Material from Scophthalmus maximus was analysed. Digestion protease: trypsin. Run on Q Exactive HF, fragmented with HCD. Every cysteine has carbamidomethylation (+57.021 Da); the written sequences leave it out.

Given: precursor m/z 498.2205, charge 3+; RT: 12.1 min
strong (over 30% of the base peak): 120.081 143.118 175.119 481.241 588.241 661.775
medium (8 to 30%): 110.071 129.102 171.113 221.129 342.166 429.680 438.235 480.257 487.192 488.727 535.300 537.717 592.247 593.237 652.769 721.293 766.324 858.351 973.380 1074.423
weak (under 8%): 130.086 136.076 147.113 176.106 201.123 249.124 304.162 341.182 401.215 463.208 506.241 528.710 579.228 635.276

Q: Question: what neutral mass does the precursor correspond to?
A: It is 1491.640 Da, since (m/z − 1.00728) × 3 gives that value.

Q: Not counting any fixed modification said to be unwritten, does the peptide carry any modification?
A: No reportable modification.

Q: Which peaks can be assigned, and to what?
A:
ion	m/z
y1	175.119
y3	463.208
y4	592.247
y5	721.293
y6	858.351
y6^2+	429.680
y7	973.380
y7^2+	487.192
y8	1074.423
y8^2+	537.717
y9^2+	588.241
y10^2+	661.775
b2	171.113
y8-H2O^2+	528.710
y10-H2O^2+	652.769
b4-H2O	401.215
a2	143.118
int. FT-CO	221.129
int. FT	249.124
H immonium	110.071
F immonium	120.081

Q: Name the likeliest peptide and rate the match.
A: GLFTTDHEECQR - confident, 99%

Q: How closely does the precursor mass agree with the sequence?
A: By calculation the m/z is 498.2210, which means an error of -1.1 ppm.

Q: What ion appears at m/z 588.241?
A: The peak at m/z 588.241 is y9^2+: the last 9 residues (TTDHEECQR), charge 2+.